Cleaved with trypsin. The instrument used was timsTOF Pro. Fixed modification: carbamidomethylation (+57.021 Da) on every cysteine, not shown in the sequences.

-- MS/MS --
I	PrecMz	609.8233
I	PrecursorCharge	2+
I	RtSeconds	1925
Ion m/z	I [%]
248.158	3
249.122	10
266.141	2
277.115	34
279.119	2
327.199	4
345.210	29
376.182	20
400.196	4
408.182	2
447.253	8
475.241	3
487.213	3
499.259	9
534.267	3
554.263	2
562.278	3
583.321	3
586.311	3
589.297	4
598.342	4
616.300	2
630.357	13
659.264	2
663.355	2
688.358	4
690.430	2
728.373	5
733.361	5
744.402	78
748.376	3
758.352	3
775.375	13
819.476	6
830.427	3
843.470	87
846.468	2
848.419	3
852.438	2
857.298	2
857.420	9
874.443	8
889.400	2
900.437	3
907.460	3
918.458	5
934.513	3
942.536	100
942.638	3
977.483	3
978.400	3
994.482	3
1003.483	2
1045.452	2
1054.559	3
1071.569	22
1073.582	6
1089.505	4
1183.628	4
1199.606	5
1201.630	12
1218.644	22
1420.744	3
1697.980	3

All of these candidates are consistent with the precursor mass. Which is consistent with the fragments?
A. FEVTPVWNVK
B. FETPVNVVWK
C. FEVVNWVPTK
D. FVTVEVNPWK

Choice C (FEVVNWVPTK). The counts of b and y ions that match are 5 for A, 3 for B, 12 for C and 2 for D.

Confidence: confident
Matched peaks:
m/z 248.158: y2
m/z 249.122: a2
m/z 277.115: b2
m/z 327.199: y3-H2O
m/z 345.210: y3
m/z 376.182: b3
m/z 400.196: internal-VNW
m/z 589.297: b5
m/z 630.357: y5
m/z 744.402: y6
m/z 758.352: b6-NH3
m/z 775.375: b6
m/z 843.470: y7
m/z 857.420: b7-NH3
m/z 874.443: b7
m/z 942.536: y8
m/z 1054.559: y9-NH3
m/z 1071.569: y9
m/z 1218.644: precursor